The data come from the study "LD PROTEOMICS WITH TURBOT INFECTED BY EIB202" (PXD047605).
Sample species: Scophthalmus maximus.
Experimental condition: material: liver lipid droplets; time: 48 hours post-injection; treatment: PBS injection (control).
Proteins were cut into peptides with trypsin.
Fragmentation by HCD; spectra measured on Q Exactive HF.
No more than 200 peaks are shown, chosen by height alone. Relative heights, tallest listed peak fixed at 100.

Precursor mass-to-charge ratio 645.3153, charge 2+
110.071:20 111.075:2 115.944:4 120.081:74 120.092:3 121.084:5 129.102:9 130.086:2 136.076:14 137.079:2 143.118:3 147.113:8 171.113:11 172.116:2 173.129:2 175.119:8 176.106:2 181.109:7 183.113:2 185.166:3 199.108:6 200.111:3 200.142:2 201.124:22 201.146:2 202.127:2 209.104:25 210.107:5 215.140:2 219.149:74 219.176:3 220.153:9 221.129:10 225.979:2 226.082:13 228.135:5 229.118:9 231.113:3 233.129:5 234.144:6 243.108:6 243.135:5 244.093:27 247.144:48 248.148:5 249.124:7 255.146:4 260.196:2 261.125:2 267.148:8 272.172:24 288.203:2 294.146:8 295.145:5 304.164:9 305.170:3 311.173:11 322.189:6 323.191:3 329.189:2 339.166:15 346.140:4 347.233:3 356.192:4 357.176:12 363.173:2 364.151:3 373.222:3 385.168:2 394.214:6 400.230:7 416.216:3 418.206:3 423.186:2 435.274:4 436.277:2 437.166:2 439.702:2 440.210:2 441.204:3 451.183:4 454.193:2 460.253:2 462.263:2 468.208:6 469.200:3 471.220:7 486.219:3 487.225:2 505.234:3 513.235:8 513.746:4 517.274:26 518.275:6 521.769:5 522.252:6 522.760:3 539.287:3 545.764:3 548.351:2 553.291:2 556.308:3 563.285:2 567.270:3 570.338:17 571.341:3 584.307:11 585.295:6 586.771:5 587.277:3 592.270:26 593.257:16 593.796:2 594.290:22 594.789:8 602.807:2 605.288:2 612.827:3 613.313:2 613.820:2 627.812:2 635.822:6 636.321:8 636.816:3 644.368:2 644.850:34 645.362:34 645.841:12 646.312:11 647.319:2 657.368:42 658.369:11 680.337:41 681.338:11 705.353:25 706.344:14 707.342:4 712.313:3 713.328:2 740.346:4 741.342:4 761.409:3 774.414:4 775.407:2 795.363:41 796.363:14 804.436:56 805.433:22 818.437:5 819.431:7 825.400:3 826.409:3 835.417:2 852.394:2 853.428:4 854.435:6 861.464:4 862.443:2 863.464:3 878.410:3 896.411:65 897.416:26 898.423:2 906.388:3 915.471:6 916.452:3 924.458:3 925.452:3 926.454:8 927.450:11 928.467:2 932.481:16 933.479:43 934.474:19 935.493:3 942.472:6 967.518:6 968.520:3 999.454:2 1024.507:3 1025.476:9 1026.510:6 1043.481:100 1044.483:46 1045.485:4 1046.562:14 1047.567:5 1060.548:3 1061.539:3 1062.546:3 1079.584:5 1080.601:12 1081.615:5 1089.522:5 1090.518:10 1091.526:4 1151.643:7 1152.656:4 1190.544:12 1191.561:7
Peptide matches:
1. VFFTDYGSTPR (confidence 0.99)
Formula: C60H84N14O18; Error: +5.6 ppm; Bonds covered: 10 of 10; Neutral mass: 1288.616 Da
Ion assignments:
  175.119 y(1)+
  272.172 y(2)+
  373.222 y(3)+
  460.253 y(4)+
  517.274 y(5)+
  680.337 y(6)+
  795.363 y(7)+
  896.411 y(8)+
  1043.481 y(9)+
  1190.544 y(10)+
  247.144 b(2)+
  394.214 b(3)+
  255.146 y(2)-NH3+
  356.192 y(3)-NH3+
  878.410 y(8)-H2O+
  439.702 y(8)-H2O++
  1025.476 y(9)-H2O+
  513.235 y(9)-H2O++
  586.771 y(10)-H2O++
  219.149 a(2)+
  171.113 internal TP-CO
  199.108 internal TP
  221.129 internal FT-CO
  231.113 internal FT-H2O
  249.124 internal FT
  267.148 internal FF-CO
  295.145 internal FF
  346.140 internal FTD-H2O
  364.151 internal FTD
  437.166 internal TDYG
  120.081 Imm-F
  136.076 Imm-Y
  121.084 Imm-F iso1
  137.079 Imm-Y iso1
  172.116 internal TP-CO iso1
  220.153 a(2)+ iso1
  248.148 b(2)+ iso1
  518.275 y(5)+ iso1
  587.277 y(10)-H2O++ iso1
  681.338 y(6)+ iso1
  796.363 y(7)+ iso1
  897.416 y(8)+ iso1
  898.423 y(8)+ iso2
  1044.483 y(9)+ iso1
  1045.485 y(9)+ iso2
Apparently also in the isolation window: HALIIYDDLSK/2 at m/z 644.35, with y(1)+ 147.113, b(2)+ 209.104, y(2)+ 234.144, b(3)+ 322.189, b(4)+ 435.274, y(6)+ 740.346, y(7)+ 853.428